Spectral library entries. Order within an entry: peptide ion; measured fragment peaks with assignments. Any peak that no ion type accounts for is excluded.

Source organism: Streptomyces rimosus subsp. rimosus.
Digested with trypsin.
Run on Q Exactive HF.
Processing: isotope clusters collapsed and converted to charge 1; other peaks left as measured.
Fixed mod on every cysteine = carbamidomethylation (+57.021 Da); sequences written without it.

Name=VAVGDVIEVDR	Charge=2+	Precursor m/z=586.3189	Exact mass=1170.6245
84.045   14 imm(E-H2O)
86.097   89 imm(L/I)
129.103   149 internal VG-CO
143.118   493 a2
157.098   58 internal VG
158.093   15 y1-NH3
171.113   709 b2
175.120   331 y1
187.108   33 internal DV-CO
201.124   22 internal EV-CO
215.104   19 internal DV
228.135   31 internal AVG
229.119   15 internal EV
243.134   20 internal IE
270.182   38 b3
272.124   275 internal VGD
290.147   40 y2
371.192   54 internal VGDV
385.210   41 internal GDVI
389.216   82 y3
414.234   24 a5
424.220   19 b5-H2O
442.233   39 b5
518.259   194 y4
631.343   380 y5
730.412   340 y6
845.439   200 y7
902.460   999 y8
1001.528   457 y9
1072.565   131 y10
Conf.: 99%

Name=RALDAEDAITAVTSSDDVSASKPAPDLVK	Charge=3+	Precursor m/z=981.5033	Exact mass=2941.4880
216.134   86 internal SK
246.182   86 y2
326.169   79 internal PDL
359.268   92 y3
405.125   55 internal SSDD
456.256   231 b4
494.263   73 internal PAPDL
571.347   307 y5
593.330   106 internal PAPDLV
656.337   97 b6
739.436   999 y7
771.364   403 b7
842.402   786 b8
927.496   56 a9
954.564   206 y9
955.479   765 b9
1025.606   193 y10
1038.523   981 b10-H2O
1056.534   604 b10
1099.569   67 a11
1109.562   853 b11-H2O
1112.634   804 y11
1127.572   836 b11
1198.640   103 a12
1211.698   222 y12
1226.638   859 b12
1309.680   91 b13-H2O
1326.726   102 y13
1327.696   547 b13
1393.701   63 y28++
1414.716   102 b14
1441.749   211 y14
1528.787   255 y15
1615.827   287 y16
1716.866   715 y17
1731.809   149 b17
1815.918   113 y18
2584.257   148 b26
Conf.: 99%

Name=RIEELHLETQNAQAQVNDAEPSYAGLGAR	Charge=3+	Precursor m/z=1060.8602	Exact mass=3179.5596
303.179   50 y3
446.244   41 y9++
473.285   76 y5
528.283   80 b4
544.323   78 y6
641.367   147 b5
707.387   35 y7
778.422   293 b6
794.419   54 y8
874.444   45 y9-NH3
891.475   999 y9
1020.551   84 b8
1091.552   343 y11
1103.589   55 b9-H2O
1121.597   72 b9
1206.582   218 y12
1231.655   40 b10-H2O
1249.659   175 b10
1320.620   657 y13
1335.707   40 a11
1363.697   381 b11
1406.744   67 a12
1417.715   38 b12-NH3
1419.689   339 y14
1434.737   529 b12
1529.732   61 y15-H2O
1534.807   78 a13
1545.775   113 b13-NH3
1547.746   211 y15
1562.795   450 b13
1601.760   40 y16-NH3
1605.836   51 a14
1616.813   83 b14-NH3
1618.786   283 y16
1633.832   372 b14
1729.818   35 y17-NH3
1733.901   46 a15
1744.874   98 b15-NH3
1761.892   419 b15
1860.959   142 b16
1975.016   56 b17
2073.008   60 b18-NH3
2090.032   126 b18
2161.069   61 b19
2273.090   65 b20-NH3
2290.107   194 b20
Conf.: 99%